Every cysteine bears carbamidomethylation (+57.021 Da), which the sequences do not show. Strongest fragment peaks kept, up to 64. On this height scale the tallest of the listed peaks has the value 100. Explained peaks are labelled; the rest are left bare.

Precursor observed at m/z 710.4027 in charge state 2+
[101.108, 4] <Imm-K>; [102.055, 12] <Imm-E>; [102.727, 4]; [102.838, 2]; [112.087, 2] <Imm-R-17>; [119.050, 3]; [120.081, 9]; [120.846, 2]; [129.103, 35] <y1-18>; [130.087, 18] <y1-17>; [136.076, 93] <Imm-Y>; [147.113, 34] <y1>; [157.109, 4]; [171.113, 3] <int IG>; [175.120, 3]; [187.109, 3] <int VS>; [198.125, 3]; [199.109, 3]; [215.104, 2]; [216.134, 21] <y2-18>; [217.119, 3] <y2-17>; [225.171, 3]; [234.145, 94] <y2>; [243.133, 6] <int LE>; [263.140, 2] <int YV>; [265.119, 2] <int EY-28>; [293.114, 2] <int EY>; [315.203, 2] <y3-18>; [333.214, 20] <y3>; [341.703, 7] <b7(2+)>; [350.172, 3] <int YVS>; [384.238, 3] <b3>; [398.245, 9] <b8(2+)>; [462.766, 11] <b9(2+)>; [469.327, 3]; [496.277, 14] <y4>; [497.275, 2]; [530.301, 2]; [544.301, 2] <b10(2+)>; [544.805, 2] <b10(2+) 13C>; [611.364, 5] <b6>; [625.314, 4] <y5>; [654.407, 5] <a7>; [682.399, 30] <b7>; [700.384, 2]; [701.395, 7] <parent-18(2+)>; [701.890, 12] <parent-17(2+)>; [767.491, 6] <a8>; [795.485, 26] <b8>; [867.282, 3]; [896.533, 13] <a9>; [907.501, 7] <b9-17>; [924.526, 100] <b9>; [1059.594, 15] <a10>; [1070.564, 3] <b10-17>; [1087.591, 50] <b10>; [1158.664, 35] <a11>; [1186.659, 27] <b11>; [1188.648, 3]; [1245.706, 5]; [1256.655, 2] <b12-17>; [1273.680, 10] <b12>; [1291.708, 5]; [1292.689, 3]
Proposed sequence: RINIGGALEYVSK
Probability correct: 99%
Alternative assignments: none close
Modified residues: none; Precursor mass error: +1.9 ppm; Backbone bonds with an ion: 8 of 12; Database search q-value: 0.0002; Precursor neutral mass: 1418.791 Da

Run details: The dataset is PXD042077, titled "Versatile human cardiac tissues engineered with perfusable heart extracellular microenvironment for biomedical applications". The specimen is from Sus scrofa domesticus. Experimental condition: material: decellularized heart extracellular matrix hydrogel. Protease used: trypsin. Precursors were fragmented using HCD; instrument: Q Exactive HF.